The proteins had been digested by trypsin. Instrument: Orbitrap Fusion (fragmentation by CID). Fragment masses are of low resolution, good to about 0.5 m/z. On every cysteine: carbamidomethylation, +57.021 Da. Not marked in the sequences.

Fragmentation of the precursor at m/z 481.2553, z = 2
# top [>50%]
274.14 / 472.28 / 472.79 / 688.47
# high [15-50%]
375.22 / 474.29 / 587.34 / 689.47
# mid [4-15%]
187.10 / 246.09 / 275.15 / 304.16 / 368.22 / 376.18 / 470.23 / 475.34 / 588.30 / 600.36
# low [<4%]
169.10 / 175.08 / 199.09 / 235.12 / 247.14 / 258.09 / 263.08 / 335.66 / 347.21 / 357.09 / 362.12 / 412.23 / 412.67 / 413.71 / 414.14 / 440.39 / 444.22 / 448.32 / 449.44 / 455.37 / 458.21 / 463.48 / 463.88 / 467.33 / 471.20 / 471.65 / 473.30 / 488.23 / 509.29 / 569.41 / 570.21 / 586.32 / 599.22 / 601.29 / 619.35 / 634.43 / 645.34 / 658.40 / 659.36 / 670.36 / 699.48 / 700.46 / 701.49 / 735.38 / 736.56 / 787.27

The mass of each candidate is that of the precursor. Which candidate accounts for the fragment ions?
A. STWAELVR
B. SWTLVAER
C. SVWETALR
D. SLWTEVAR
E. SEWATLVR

Answer: B (SWTLVAER).

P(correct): 98%
Fragment assignments: 472.28 (precursor-H2O^2); 688.47 (y6); 274.14 (b2); 375.22 (y3 or b3); 587.34 (y5 or b5); 689.47 (y6 M+1); 474.29 (y4); 246.09 (a2); 470.23 (b4-H2O); 304.16 (y2); 658.40 (b6); 175.08 (y1); 471.20 (b4-H2O M+1); 670.36 (y6-H2O); 488.23 (b4); 659.36 (b6 M+1)